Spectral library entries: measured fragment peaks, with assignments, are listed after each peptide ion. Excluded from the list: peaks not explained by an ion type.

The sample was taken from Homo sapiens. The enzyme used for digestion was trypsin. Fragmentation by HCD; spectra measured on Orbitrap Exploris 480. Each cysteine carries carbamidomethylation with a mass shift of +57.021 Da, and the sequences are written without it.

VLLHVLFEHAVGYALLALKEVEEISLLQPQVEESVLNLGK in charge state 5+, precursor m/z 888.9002
```text
120.081		6.1 F immonium
129.103		9.5 y1-H2O
136.076		7.5 Y immonium
147.113		4.9 y1
173.129		6.1 int(IS-CO)
183.113		7.4 int(IS-H2O)
185.166		5.2 a2
198.124		7.1 int(QP-CO)
199.181		5.9 int(LL-CO)
201.124		15.4 int(IS)
204.135		20.9 y2
213.160		7.7 b2
226.119		50.8 int(QP)
227.176		6.8 int(LL)
229.117		6.0 int(EV)
242.150		22.1 int(LQ)
259.093		9.4 int(EE)
317.219		8.1 y3
325.188		17.9 int(PQV)
358.162		8.2 int(EVE)
431.262		16.5 y4
454.230		8.7 int(PQVE)
463.303		7.8 b4
544.348		15.7 y5
544.816		9.1 b9(2+)
562.375		7.2 b5
580.336		16.7 b10(2+)
583.270		6.2 int(PQVEE)
599.336		5.7 y11-H2O(2+)
629.872		13.7 b11(2+)
630.372		15.1 b11(2+) M+1
643.421		5.5 y6
648.349		11.9 y12-NH3(2+)
656.861		86.4 y12(2+)
658.378		21.8 b12(2+)
675.466		5.3 b6
711.884		10.1 y13-H2O(2+)
730.447		15.6 y7
739.916		18.3 b13(2+)
775.432		53.1 b14(2+)
815.808		11.2 b22(3+)
831.975		42.0 b15(2+)
858.821		18.5 b23(3+)
924.036		42.7 b17(2+)
951.572		5.3 b8
980.581		16.3 b18(2+)
988.532		41.2 y9
1087.603		34.7 y10
1094.608		6.9 y30(3+)
1109.153		7.5 b20(2+)
1158.689		11.6 b21(2+)
1198.635		5.3 y11-NH3
1215.666		7.5 y11
1223.199		14.4 b22(2+)
1258.736		11.3 b11
1287.729		28.0 b23(2+)
1295.699		6.4 y12-NH3
1312.713		100.0 y12
1378.786		20.1 b25-H2O(2+)
1387.785		9.0 b25(2+)
1435.821		5.6 b26-NH3(2+)
1776.042		5.5 b16
```
Probability: 0.99

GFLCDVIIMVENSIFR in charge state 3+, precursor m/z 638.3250
```text
120.081		54.0 F immonium
175.119		18.6 y1
177.103		46.5 a2
199.182		7.1 int(II-CO)
201.125		12.7 int(SI)
203.122		19.8 int(MV-CO)
205.098		20.2 b2
213.160		4.9 int(VI)
217.138		11.6 int(IM-CO)
227.177		5.7 int(II)
229.119		8.5 int(VE)
231.117		6.2 int(MV)
245.135		5.3 int(IM)
274.123		6.4 int(LC)
276.065		23.7 int(CD)
305.161		8.1 y2-NH3
318.183		10.3 b3
322.189		20.0 y2
328.189		8.6 int(DVI)
360.157		5.6 int(MVE)
375.135		32.5 int(CDV)
389.149		17.7 int(LCD)
435.272		11.9 y3
478.209		6.6 b4
488.222		22.3 int(LCDV)
522.305		21.8 y4
575.235		6.1 b5-H2O
593.241		10.1 b5
619.326		11.5 y5-NH3
636.349		67.9 y5
664.318		9.1 a6
674.304		5.5 b6-H2O
692.308		30.7 b6
747.380		8.2 y6-H2O
748.364		20.9 y6-NH3
765.392		100.0 y6
777.400		8.6 a7
787.383		4.6 b7-H2O
805.392		30.2 b7
846.450		4.4 y7-H2O
847.437		8.2 y7-NH3
864.460		85.0 y7
918.477		11.0 b8
978.474		8.7 y8-NH3
995.502		76.8 y8
1108.584		33.0 y9
1221.675		8.3 y10
```
Probability: 0.99